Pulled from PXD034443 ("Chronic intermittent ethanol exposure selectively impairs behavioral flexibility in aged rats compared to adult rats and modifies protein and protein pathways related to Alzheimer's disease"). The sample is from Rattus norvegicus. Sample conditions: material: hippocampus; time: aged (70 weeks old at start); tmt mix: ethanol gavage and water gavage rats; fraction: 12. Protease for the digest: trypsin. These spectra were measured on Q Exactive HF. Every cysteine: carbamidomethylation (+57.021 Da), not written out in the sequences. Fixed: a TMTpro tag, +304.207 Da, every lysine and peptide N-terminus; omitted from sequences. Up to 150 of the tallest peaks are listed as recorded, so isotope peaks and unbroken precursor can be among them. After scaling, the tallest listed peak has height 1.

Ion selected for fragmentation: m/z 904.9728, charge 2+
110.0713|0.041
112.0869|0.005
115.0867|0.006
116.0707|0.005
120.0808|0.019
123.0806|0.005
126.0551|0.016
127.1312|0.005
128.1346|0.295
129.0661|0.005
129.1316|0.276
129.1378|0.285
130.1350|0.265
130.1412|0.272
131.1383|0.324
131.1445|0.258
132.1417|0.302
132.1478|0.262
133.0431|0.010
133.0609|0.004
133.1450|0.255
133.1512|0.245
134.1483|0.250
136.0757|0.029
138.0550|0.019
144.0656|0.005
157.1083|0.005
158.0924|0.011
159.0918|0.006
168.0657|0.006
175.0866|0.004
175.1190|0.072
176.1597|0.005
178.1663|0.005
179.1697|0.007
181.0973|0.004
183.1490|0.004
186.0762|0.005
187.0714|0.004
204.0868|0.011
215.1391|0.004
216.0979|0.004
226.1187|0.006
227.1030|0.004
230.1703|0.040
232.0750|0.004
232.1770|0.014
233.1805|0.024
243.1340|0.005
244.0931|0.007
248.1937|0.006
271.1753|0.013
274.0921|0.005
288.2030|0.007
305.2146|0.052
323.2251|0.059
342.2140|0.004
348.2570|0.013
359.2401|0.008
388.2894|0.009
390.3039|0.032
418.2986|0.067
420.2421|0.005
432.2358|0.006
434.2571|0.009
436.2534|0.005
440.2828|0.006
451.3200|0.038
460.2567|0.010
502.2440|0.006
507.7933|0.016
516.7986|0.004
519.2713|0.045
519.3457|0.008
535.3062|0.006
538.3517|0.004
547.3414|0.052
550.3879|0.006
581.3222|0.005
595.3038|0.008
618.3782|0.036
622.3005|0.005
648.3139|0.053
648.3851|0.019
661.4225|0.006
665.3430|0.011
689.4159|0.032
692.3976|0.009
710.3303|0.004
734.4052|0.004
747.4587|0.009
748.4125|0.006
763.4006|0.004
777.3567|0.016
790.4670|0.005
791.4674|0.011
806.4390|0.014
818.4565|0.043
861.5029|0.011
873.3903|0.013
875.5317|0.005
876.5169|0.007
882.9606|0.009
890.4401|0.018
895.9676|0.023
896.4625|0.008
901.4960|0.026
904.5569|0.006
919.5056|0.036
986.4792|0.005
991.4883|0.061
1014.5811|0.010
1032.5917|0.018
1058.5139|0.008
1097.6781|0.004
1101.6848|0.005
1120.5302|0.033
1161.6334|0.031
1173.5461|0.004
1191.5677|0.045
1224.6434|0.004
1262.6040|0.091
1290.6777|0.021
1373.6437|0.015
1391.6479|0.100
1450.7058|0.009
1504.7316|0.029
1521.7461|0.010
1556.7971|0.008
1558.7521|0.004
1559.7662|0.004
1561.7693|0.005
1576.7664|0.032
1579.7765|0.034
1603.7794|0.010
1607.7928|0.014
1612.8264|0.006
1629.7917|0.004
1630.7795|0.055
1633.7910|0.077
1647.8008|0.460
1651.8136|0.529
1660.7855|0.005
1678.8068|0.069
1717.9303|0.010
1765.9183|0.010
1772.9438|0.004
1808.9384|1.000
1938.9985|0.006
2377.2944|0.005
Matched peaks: 175.1190 y1, 288.2030 y2, 359.2401 y3, 519.2713 y4, 648.3139 y5, 777.3567 y6, 890.4401 y7, 991.4883 y8, 1120.5302 y9, 1191.5677 y10, 1262.6040 y11, 1391.6479 y12, 418.2986 b1, 547.3414 b2, 618.3782 b3, 689.4159 b4, 818.4565 b5, 919.5056 b6, 1032.5917 b7, 1161.6334 b8, 1290.6777 b9, 1450.7058 b10, 1521.7461 b11, 157.1083 y1-H2O, 158.0924 y1-NH3, 271.1753 y2-NH3, 342.2140 y3-NH3, 502.2440 y4-NH3, 1373.6437 y12-H2O, 901.4960 b6-H2O, 1014.5811 b7-H2O, 390.3039 a1, 519.3457 a2, 661.4225 a4, 790.4670 a5, 895.9676 prec-H2O 2+, 1808.9384 prec, 112.0869 Imm-R-NH3, 133.0431 Imm-C(cam), 305.2146 cleaved tag, 127.1312 reporter ion, 128.1346 reporter ion, 129.1316 reporter ion, 129.1378 reporter ion, 130.1350 reporter ion, 130.1412 reporter ion, 131.1383 reporter ion, 131.1445 reporter ion, 132.1417 reporter ion, 132.1478 reporter ion, 133.1450 reporter ion, 133.1512 reporter ion, 134.1483 reporter ion, 896.4625 prec-H2O 2+ iso1
Best hit: LEAAETLEECALR, probability 99%
Mods: only the fixed ones | Calculated monoisotopic mass: 1807.9311 Da | Precursor error: -0.0 ppm | Bonds covered: 12 of 12 | Protein match: Kinesin light chain 4 (Klc4, Q5PQM2) | Protein positions: 480-492 | Precursor neutral mass: 1807.931 Da